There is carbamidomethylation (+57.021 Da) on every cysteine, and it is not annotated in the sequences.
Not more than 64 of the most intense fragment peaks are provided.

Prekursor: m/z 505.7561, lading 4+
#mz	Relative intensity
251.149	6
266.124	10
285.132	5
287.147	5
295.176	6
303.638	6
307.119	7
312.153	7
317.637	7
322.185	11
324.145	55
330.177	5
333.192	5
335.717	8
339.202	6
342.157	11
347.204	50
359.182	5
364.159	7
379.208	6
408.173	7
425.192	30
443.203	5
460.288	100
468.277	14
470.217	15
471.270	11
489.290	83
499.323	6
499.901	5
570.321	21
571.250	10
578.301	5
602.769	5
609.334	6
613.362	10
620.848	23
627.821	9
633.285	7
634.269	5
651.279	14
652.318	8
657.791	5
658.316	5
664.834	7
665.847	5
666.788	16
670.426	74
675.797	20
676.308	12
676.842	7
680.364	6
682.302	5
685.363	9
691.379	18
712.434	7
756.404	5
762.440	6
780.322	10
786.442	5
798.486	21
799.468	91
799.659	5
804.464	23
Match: WHTPEETGFHQPILTAR
Chance of being right: 99%
Not ruled out: none
PTMs: none | Elemental formula: C92H134N26O26 | Monoisotopic mass: 2018.9963 Da | Mass error: -0.5 ppm | Bond coverage: 10 of 16 | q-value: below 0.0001 | From protein: Methyltransferase domain-containing protein (MXAN_7068, Q1CWP2) | Taxon: Myxococcus xanthus
Fragment ions:
266.124 → internal HQ
324.145 → b2
330.177 → y3-17
335.717 → y6^2
339.202 → internal QPI
342.157 → internal GFH
347.204 → y3
425.192 → b3
443.203 → internal TGFH
460.288 → y4
468.277 → y8^2
470.217 → internal GFHQ
570.321 → y10^2
602.769 → b10-18^2
620.848 → y11^2
633.285 → b5-18
651.279 → b5
666.788 → b11-18^2
670.426 → y6
675.797 → b11^2
676.842 → y12-17^2
685.363 → y12^2
780.322 → b6
798.486 → y7

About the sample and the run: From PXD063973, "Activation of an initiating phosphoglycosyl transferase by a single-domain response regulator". Sample organism: Myxococcus xanthus DK 1622. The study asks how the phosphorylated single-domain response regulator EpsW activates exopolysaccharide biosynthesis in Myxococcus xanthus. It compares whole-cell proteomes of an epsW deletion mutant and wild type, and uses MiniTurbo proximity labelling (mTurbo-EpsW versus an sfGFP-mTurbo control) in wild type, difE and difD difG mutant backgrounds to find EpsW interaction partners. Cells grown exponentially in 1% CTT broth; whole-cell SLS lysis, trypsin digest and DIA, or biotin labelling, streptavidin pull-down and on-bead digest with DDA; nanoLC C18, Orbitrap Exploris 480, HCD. Sample conditions: strain: DK1622 background; material: cells. Proteolysis was carried out with trypsin. Spectra were recorded on Orbitrap Exploris 480 using HCD fragmentation.